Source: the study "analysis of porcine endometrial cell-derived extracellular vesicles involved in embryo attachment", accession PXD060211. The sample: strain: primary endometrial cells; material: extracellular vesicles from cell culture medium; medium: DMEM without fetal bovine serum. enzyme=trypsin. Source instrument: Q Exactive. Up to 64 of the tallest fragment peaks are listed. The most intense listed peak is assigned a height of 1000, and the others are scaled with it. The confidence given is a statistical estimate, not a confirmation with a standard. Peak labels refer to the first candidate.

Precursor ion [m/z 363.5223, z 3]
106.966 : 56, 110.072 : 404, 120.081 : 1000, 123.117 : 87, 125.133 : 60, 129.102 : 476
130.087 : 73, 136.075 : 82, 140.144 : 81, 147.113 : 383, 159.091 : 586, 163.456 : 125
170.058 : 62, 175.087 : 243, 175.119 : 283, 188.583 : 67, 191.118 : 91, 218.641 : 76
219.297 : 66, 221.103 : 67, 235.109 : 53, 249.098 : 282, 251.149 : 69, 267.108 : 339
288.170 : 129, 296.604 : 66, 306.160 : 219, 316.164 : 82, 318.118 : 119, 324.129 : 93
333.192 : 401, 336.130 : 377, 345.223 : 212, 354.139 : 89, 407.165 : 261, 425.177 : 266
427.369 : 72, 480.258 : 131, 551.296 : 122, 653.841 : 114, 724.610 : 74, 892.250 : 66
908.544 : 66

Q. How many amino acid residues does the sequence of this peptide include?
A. 9 residues.

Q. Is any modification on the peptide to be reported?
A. None.

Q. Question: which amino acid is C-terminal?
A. That is lysine (K).

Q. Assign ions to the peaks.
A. 147.113 y1 | 333.192 y2 | 480.258 y3 | 551.296 y4 | 267.108 b2 | 354.139 b3 | 425.177 b4 | 129.102 y1-H2O | 130.087 y1-NH3 | 316.164 y2-NH3 | 249.098 b2-H2O | 336.130 b3-H2O | 407.165 b4-H2O | 110.072 immonium H | 120.081 immonium F | 159.091 immonium W

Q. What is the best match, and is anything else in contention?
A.
1) EHSALAFWK | confident, 99%

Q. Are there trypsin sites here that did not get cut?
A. No missed cleavages.

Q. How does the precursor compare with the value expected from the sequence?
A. With a calculated m/z of 363.5223, the error comes to 0.0 ppm.